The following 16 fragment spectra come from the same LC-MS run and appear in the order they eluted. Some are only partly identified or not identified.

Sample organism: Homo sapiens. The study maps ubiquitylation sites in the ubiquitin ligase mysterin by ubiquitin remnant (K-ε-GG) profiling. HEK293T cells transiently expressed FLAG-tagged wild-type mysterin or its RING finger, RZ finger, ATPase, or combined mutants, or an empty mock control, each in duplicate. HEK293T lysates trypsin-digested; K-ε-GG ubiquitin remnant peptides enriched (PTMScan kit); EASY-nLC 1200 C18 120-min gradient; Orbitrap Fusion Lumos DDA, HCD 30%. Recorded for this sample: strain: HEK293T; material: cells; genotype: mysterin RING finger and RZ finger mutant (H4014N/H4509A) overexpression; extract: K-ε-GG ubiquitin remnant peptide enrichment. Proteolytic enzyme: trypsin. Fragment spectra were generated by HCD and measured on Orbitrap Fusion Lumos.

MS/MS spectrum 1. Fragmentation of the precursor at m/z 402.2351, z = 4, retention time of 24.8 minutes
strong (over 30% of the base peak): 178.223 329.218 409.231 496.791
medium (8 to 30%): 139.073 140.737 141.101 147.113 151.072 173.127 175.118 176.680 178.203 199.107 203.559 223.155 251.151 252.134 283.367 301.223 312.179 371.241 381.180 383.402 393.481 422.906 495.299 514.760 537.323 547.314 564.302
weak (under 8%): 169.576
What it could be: none found

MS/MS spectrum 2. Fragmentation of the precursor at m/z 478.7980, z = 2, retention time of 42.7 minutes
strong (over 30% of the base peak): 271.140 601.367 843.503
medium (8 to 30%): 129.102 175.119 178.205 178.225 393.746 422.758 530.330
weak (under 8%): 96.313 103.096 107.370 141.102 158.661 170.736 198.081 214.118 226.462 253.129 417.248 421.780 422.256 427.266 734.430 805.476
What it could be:
#1 IK(gg)ALLER, 0.90
Marked peaks:
ion	m/z
y5	601.367
y6	843.503
y1	175.119
y4	530.330
y3	417.248
b3	427.266
y6++	422.256

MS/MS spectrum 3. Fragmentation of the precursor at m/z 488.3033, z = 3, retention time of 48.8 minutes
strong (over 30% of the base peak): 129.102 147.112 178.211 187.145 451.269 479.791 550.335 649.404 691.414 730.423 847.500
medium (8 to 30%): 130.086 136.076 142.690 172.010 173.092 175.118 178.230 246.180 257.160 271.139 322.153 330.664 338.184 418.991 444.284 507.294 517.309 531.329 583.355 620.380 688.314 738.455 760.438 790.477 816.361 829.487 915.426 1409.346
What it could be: unidentified

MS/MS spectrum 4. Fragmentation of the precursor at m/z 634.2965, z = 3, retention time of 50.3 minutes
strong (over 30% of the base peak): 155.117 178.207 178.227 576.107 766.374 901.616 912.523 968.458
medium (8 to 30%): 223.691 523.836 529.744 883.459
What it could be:
#1 VMNSQMK(gg)MAGAMSTTAK, 0.60
Marked peaks:
ion	m/z
y10	968.458
y8	766.374

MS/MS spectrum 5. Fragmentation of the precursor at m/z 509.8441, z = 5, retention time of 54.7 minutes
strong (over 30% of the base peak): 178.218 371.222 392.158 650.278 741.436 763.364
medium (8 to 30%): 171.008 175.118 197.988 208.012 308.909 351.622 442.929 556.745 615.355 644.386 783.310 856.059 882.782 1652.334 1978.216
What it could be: no confident match

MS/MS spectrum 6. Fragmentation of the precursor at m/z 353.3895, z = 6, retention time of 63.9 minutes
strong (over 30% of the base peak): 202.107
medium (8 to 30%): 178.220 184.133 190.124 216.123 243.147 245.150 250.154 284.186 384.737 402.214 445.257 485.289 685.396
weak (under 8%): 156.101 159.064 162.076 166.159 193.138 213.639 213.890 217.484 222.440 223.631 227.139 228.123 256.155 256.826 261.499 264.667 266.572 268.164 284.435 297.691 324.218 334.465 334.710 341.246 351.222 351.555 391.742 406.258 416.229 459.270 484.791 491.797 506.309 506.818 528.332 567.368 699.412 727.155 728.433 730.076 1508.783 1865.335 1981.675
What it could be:
#1 RPTKKPRTPRPVPRVTTK, 0.55
Marked peaks:
ion	m/z
y6++	351.222
y7-H2O++	391.742
b5-NH3++	297.691

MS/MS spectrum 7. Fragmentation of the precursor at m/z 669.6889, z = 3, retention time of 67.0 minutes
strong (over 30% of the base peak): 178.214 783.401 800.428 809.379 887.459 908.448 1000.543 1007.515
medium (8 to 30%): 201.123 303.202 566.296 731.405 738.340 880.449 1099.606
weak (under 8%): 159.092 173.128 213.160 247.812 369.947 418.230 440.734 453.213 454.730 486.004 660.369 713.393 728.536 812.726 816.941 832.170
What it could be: not identified

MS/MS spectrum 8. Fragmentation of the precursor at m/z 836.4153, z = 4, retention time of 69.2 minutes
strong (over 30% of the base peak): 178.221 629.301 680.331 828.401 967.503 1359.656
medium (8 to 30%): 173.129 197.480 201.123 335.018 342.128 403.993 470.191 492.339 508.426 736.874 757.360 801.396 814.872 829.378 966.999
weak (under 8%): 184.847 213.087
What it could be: none found

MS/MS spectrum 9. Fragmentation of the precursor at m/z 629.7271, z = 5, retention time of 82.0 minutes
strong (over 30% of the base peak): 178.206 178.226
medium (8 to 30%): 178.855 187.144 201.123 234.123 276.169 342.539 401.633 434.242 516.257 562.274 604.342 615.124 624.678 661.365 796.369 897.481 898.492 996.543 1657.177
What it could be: not identified

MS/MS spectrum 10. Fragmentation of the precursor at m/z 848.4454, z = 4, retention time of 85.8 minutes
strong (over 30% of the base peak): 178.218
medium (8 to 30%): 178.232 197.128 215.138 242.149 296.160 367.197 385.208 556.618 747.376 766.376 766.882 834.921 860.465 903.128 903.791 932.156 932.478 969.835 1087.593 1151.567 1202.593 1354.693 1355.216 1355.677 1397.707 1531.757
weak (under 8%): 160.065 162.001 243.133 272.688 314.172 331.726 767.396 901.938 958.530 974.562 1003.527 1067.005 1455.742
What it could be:
#1 LKATM(ox)DAGKLVSDEMVVELIEKNLETPLC(cam)K, 0.30
#2 LKATMDAGKLVSDEM(ox)VVELIEKNLETPLC(cam)K, 0.05
Marked peaks (best match):
ion	m/z
b7	747.376
b9	932.478
y7	860.465
y16++	958.530

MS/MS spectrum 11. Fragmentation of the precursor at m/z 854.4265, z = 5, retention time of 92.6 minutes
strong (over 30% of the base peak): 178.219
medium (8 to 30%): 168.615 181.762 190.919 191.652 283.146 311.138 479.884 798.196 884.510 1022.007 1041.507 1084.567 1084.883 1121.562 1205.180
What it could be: no peptide assigned

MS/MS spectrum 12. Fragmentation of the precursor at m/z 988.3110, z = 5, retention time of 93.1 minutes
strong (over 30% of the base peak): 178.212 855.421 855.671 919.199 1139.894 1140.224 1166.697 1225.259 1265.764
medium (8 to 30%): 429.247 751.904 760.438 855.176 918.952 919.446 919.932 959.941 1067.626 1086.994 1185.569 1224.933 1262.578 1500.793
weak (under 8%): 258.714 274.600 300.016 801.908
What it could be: unassigned

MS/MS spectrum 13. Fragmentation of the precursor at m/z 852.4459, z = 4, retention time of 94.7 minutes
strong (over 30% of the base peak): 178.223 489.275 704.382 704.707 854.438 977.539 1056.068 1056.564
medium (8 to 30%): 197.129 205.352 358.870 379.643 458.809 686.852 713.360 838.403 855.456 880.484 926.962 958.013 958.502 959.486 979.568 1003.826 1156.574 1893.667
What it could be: none found

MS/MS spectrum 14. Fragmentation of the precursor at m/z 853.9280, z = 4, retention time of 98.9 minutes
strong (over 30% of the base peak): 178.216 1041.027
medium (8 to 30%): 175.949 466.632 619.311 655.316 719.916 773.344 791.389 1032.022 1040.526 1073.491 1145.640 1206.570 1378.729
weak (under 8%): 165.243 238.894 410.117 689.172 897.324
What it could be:
#1 LQYDVYQYFLPENDLTEEMLLK(gg)HLQR, 0.60
Marked peaks:
ion	m/z
y16++ isotope	1041.027
y16++	1040.526
b8	1073.491
y16-NH3++	1032.022
b5	619.311

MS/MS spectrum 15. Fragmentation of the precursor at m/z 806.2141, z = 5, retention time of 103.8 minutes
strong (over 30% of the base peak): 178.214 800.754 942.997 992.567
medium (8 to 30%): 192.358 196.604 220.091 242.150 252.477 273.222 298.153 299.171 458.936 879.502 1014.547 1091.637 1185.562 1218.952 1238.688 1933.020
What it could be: unidentified

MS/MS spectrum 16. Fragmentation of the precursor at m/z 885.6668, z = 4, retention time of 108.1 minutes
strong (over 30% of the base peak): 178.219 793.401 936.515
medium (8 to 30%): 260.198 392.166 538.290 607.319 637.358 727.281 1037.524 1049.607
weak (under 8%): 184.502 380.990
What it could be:
#1 DLQHIWPFM(ox)YGDYIAYDC(cam)WLGK(gg)VYDLK, 0.90
Marked peaks:
ion	m/z
y7	936.515
b6	793.401
b5	607.319
y8	1049.607
y2	260.198
b8	1037.524
y4	538.290
int(PFM(ox)YGD)	727.281
y5	637.358
int(PFM(ox))	392.166